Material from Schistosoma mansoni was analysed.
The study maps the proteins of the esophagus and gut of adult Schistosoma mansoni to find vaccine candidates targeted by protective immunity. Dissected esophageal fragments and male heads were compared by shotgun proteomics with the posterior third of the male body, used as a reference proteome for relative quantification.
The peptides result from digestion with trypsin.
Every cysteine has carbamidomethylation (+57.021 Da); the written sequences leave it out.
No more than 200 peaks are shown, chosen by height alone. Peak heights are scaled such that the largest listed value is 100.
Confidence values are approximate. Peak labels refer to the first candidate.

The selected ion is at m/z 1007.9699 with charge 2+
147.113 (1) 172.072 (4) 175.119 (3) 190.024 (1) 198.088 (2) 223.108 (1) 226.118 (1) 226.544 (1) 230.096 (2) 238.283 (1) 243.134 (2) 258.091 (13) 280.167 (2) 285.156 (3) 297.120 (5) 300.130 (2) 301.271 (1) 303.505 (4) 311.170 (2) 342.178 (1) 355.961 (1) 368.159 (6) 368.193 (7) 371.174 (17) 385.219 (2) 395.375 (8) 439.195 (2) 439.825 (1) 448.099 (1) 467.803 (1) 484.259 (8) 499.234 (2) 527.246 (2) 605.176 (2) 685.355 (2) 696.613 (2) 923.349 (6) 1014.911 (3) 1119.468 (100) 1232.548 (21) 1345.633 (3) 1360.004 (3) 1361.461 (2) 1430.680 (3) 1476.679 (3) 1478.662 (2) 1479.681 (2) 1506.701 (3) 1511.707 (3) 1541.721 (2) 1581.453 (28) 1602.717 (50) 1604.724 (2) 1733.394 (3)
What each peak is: 175.12 -> y1, 923.35 -> y8, 1119.47 -> y10, 1232.55 -> y11, 1345.63 -> y12, 1602.72 -> y14, 172.07 -> b2, 285.16 -> b3, 342.18 -> b4, 226.12 -> GAP internal, 230.10 -> PC-CO internal, 258.09 -> PC internal, 371.17 -> PCI internal, 484.26 -> PCII internal
Suggested sequence: NGIGAPCIIPVCAGNCGER
Conf.: 99%
Runners-up: none in contention
Mods: only the fixed ones | Molecular formula: C81H135N27O27S3 | Share of listed intensity explained: 65% | Cleavages seen: 9 of 18 | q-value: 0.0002 | Protein match: Fibrillin-2-like (A0A3Q0KBG5) | Taxon: Schistosoma mansoni | Neutral mass: 2013.925 Da | Residues whose order the peaks leave open: N1-G2, P6-C7, P10-V11, C12-E18